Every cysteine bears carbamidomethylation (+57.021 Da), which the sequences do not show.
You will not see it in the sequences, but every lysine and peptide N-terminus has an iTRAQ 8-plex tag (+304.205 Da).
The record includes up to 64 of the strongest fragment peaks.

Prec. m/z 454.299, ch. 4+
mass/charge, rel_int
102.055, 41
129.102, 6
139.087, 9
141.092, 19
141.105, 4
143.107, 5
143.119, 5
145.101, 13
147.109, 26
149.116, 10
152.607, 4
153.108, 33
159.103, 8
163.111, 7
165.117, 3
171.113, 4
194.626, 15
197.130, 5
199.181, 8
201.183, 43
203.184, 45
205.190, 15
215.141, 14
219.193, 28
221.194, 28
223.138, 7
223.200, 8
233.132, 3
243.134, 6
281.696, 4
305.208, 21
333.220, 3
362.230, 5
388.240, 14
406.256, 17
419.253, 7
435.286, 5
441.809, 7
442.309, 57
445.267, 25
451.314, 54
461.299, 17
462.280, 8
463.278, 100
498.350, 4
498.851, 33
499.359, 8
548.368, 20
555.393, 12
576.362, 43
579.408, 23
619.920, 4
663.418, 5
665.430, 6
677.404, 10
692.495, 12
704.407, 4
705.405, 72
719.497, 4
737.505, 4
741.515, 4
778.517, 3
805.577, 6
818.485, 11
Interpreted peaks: 102.055: immonium E | 171.113: GI internal | 243.134: IE internal | 305.208: tag ion | 406.256: b1 | 435.286: a2 | 442.309: y2 2+ | 445.267: b2-H2O | 451.314: y1 | 463.278: b2 | 498.851: y3 2+ | 548.368: a3 | 555.393: y4 2+ | 576.362: b3 | 677.404: a4 | 705.405: b4 | 818.485: b5
Assignment: TGIEIIKK
Chance of being right: 0.99
Chemical formula: C62[13C]21H148N19[15N]3O21
Calculated mass: 1813.1805 Da
Explained intensity: 50%
Neutral mass: 1813.167 Da
Stretches of unproven order: none

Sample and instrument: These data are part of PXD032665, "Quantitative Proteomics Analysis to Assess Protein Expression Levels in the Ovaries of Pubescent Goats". Biological source: Capra hircus. Sample details: strain: Anhui white goat; material: ovary; itraq mix: prepubertal and pubertal ovaries. Proteins were subjected to digestion with trypsin. Instrument of acquisition: Q Exactive HF.